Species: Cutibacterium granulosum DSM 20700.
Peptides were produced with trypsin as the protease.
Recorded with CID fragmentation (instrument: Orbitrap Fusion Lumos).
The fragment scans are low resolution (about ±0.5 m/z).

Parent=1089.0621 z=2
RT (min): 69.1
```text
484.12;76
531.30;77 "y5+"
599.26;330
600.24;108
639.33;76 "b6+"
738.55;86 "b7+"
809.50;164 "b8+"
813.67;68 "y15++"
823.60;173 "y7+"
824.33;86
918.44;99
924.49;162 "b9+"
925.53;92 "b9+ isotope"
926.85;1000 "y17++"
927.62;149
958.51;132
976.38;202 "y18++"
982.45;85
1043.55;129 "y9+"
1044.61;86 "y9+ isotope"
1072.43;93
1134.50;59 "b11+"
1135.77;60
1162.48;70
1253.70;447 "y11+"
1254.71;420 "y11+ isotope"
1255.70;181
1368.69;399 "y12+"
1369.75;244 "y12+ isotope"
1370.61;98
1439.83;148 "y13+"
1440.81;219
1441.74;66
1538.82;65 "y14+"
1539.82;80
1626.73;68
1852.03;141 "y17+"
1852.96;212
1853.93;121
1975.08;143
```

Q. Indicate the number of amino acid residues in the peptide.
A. 20 residues long.

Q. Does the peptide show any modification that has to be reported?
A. None.

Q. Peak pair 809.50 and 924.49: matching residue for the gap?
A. The observed gap, 114.99, agrees with the residue mass of aspartate (D), 115.03.

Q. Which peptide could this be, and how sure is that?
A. IIVPESVADPLGYYENNVGK - 0.99

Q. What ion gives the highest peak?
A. Ion: y17++. m/z: 926.85. Corresponds to the last 17 residues (PESVADPLGYYENNVGK), charge 2+.

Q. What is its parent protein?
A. UDP-glucose 4-epimerase (H641_03365, U1F035), residues 76 to 95.